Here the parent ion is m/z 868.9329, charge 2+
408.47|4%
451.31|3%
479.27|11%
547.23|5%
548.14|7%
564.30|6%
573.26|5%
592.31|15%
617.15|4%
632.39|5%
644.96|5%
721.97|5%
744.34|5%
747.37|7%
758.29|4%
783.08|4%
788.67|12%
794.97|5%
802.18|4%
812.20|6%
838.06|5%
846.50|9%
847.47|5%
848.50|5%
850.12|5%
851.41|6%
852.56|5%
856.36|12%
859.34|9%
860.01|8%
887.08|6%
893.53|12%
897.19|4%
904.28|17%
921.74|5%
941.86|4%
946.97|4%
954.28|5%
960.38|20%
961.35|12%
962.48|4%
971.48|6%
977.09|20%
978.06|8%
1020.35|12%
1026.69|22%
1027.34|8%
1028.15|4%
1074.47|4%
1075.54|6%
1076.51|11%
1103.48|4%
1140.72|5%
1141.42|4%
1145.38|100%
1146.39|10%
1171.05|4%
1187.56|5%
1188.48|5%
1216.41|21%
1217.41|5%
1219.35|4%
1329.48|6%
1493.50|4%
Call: YMILAPAIM(+15.99)AAESDPK (probable)
Intensity explained: 41%; Bond coverage: 5 of 15; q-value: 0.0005; Source protein: Myosin heavy chain, muscle (BEMITA_LOCUS1370, A0A9P0A0Z4); Measured neutral mass: 1735.851 Da; Stretches of unproven order: Y1-I3, P6-M9, A10-D14, P15-K16
Peak assignments:
1145.38  y11
1216.41  y12
960.38  y9-NH3
592.31  b5
856.36  b8-NH3
1020.35  b9
961.35  y9-NH3 iso1
1146.39  y11 iso1
860.01  precursor-H2O++
1329.48  y13
573.26  y11++
1217.41  y12 iso1
1493.50  b14

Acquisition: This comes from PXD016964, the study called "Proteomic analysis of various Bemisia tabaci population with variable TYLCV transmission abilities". The analysed material came from Bemisia tabaci. Sample conditions: material: whole adult insects; medium: cotton seedlings. Enzyme: trypsin. Source instrument: LTQ Orbitrap Velos. Fragment tolerance: 0.5 m/z.